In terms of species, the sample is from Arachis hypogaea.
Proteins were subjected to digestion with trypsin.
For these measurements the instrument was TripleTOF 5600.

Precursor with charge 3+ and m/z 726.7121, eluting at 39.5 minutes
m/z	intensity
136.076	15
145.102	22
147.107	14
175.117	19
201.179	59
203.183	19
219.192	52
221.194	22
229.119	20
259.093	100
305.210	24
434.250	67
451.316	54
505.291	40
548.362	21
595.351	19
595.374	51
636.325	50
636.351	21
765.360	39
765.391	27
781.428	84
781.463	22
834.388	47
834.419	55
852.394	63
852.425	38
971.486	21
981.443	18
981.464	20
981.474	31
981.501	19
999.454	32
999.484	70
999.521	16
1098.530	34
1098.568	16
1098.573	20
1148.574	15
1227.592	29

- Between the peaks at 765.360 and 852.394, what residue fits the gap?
  The gap comes to 87.034. The residue that fits is serine (S), residue mass 87.032.

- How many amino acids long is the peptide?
  A total of 15 residues.

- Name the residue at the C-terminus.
  Lysine, K.

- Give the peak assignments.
  451.316 y1 +K(itraq8), 595.374 y3 +GS, 781.428 y5 +GE, 434.250 b1 +(itraq8)-E, 505.291 b2 +A, 636.325 b3 +M, 765.360 b4 +E, 852.394 b5 +S, 999.484 b6 +F, 1098.530 b7 +V, 1227.592 b8 +E, 834.388 b5-H2O, 981.464 b6-H2O, 229.119 VE internal, 305.210 cleaved tag

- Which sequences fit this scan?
    (itraq8)-EAMESFVEAVGEGSK(itraq8), probability 99%

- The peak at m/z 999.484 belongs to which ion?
  The ion observed at m/z 999.484 is b6. It represents the first 6 residues (EAMESF), charge 1+.

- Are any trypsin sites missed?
  Count: 0.

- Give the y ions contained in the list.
  y1, y3 and y5.